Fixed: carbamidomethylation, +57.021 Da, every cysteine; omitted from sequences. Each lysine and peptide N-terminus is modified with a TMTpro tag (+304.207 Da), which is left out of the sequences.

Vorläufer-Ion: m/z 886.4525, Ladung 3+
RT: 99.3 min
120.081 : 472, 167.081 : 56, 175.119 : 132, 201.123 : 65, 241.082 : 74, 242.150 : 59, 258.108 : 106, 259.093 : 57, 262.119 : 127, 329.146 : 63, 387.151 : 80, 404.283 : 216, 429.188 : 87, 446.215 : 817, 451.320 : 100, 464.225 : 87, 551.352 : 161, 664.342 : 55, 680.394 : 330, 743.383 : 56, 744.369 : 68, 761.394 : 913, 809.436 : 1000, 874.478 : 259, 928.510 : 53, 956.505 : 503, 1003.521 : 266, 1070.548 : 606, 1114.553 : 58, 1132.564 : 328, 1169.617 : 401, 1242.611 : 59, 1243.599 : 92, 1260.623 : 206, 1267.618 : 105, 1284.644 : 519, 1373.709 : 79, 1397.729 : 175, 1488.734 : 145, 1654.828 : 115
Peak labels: 175.119 (y1 +R); 464.225 (y3 +W[+15.9949]S); 664.342 (y5 +SL); 761.394 (y6 +P); 874.478 (y7 +L); 1003.521 (y8 +E); 1132.564 (y9 +E); 1260.623 (y10 +Q); 1373.709 (y11 +L); 1488.734 (y12 +D); 404.283 (b1 +V); 551.352 (b2 +F); 680.394 (b3 +E); 809.436 (b4 +E); 956.505 (b5 +F); 1070.548 (b6 +N); 1169.617 (b7 +V); 1284.644 (b8 +D); 1397.729 (b9 +L); 1654.828 (b11 +QE); 446.215 (y3-H2O); 743.383 (y6-H2O); 744.369 (y6-NH3); 1114.553 (y9-H2O); 1242.611 (y10-H2O); 1243.599 (y10-NH3); 1267.618 (b8-NH3); 928.510 (a5); 201.123 (internal SL); 241.082 (internal EE-H2O); 242.150 (internal LQ); 258.108 (internal QE); 259.093 (internal EE); 262.119 (internal FN); 329.146 (internal NVD); 387.151 (internal QEE); 120.081 (F immonium)
Peptide: VFEEFNVDLQEELPSLW[+15.9949]SR (moderate)
Measured neutral mass: 2656.336 Da

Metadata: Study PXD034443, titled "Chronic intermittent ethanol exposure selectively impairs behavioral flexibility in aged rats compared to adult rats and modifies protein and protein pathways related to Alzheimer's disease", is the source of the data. Sample from Rattus norvegicus. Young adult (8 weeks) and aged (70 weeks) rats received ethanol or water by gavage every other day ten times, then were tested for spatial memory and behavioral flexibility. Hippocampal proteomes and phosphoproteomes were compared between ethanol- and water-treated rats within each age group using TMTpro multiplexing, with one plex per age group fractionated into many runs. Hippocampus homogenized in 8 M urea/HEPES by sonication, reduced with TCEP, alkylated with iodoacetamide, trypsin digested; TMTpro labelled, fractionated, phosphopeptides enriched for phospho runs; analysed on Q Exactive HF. Digestion of the proteins employed trypsin. Mass spectrometer: Q Exactive HF.